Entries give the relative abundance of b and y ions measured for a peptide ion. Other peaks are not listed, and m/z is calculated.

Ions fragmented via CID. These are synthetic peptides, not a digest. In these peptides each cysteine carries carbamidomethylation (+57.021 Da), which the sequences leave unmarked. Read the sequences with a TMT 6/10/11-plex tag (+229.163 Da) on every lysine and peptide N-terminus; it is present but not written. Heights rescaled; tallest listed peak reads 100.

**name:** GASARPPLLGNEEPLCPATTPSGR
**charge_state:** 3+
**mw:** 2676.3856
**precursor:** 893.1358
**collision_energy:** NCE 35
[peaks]
336.703 : 1 (b5^2+)
358.229 : 4 (b2)
416.225 : 8 (y4)
445.261 : 4 (b3)
473.724 : 5 (y9^2+)
490.298 : 4 (b8^2+)
516.298 : 3 (b4)
517.273 : 8 (y5)
546.840 : 4 (b9^2+)
575.351 : 3 (b10^2+)
578.793 : 4 (y11^2+)
618.321 : 7 (y6)
632.372 : 13 (b11^2+)
672.399 : 8 (b5)
689.358 : 4 (y7)
696.893 : 33 (b12^2+)
761.415 : 100 (b13^2+)
769.452 : 5 (b6)
786.410 : 55 (y8)
793.367 : 3 (y15^2+)
809.941 : 13 (b14^2+)
849.909 : 16 (y16^2+)
866.505 : 88 (b7)
906.451 : 1 (y17^2+)
946.441 : 38 (y9)
979.589 : 1 (b8)
995.025 : 3 (b17^2+)
1003.504 : 8 (y19^2+)
1030.543 : 5 (b18^2+)
1059.525 : 7 (y10)
1081.067 : 11 (b19^2+)
1092.673 : 4 (b9)
1117.073 : 4 (y21^2+)
1131.591 : 11 (b20^2+)
1149.694 : 3 (b10)
1156.578 : 61 (y11)
1160.589 : 4 (y22^2+)
1196.108 : 7 (y23^2+)
1223.634 : 3 (b22^2+)
1252.144 : 11 (b23^2+)
1263.737 : 3 (b11)
1285.620 : 18 (y12)
1392.780 : 3 (b12)
1414.663 : 4 (y13)
1521.822 : 12 (b13)
1528.706 : 1 (y14)
1585.728 : 4 (y15)
1698.812 : 3 (y16)
1731.959 : 3 (b15)
$$$$

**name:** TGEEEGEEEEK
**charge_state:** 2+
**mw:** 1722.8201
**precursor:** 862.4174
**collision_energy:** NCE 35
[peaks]
331.218 : 14 (b1)
376.276 : 52 (y1)
388.239 : 10 (b2)
475.237 : 3 (y6^2+)
505.318 : 49 (y2)
517.282 : 62 (b3)
604.280 : 4 (y8^2+)
634.361 : 58 (y3)
646.325 : 59 (b4)
697.312 : 5 (y10^2+)
763.404 : 67 (y4)
775.367 : 87 (b5)
832.389 : 25 (b6)
892.446 : 13 (y5)
949.468 : 100 (y6)
961.431 : 65 (b7)
1078.510 : 48 (y7)
1090.474 : 54 (b8)
1207.553 : 39 (y8)
1219.516 : 54 (b9)
1336.595 : 9 (y9)
1348.559 : 47 (b10)
1393.617 : 35 (y10)
$$$$

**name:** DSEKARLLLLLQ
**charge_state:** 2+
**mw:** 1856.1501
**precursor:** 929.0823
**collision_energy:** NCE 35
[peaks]
345.197 : 7 (b1)
561.272 : 4 (b3)
573.338 : 4 (b6^2+)
599.413 : 1 (y5)
629.880 : 4 (b7^2+)
648.950 : 7 (y9^2+)
686.422 : 18 (b8^2+)
712.497 : 1 (y6)
713.471 : 2 (y10^2+)
742.964 : 43 (b9^2+)
756.987 : 83 (y11^2+)
799.506 : 78 (b10^2+)
856.048 : 100 (b11^2+)
868.598 : 5 (y7)
918.530 : 3 (b4)
939.635 : 2 (y8)
989.567 : 3 (b5)
1145.668 : 1 (b6)
1296.893 : 5 (y9)
1371.836 : 1 (b8)
1484.920 : 2 (b9)
1512.968 : 5 (y11)
1598.004 : 2 (b10)
1711.088 : 1 (b11)
$$$$

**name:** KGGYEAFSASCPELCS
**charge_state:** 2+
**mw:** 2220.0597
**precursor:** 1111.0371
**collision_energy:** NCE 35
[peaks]
379.165 : 2 (y3)
587.428 : 11 (b1)
605.260 : 29 (y5)
644.450 : 2 (b2)
649.861 : 8 (b8^2+)
685.379 : 8 (b9^2+)
701.471 : 2 (b3)
728.895 : 14 (b10^2+)
765.291 : 7 (y6)
808.911 : 32 (b11^2+)
852.323 : 2 (y7)
857.437 : 2 (b12^2+)
864.534 : 6 (b4)
921.958 : 100 (b13^2+)
923.360 : 2 (y8)
978.500 : 38 (b14^2+)
993.577 : 21 (b5)
1010.392 : 4 (y9)
1058.516 : 50 (b15^2+)
1064.614 : 17 (b6)
1157.460 : 2 (y10)
1211.682 : 27 (b7)
1228.497 : 2 (y11)
1298.714 : 13 (b8)
1369.752 : 26 (b9)
1456.784 : 20 (b10)
1616.814 : 27 (b11)
1842.910 : 3 (b13)
1955.994 : 2 (b14)
$$$$

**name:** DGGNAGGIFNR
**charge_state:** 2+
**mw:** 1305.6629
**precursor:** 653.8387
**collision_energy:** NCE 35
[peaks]
289.162 : 4 (y2)
345.197 : 59 (b1)
402.219 : 24 (b2)
436.230 : 10 (y3)
459.240 : 8 (b3)
549.314 : 3 (y4)
573.283 : 35 (b4)
606.336 : 9 (y5)
644.320 : 26 (b5)
663.357 : 19 (y6)
701.342 : 19 (b6)
734.394 : 18 (y7)
758.363 : 72 (b7)
848.437 : 9 (y8)
871.447 : 79 (b8)
905.459 : 11 (y9)
962.480 : 100 (y10)
1018.516 : 25 (b9)
1132.558 : 35 (b10)
$$$$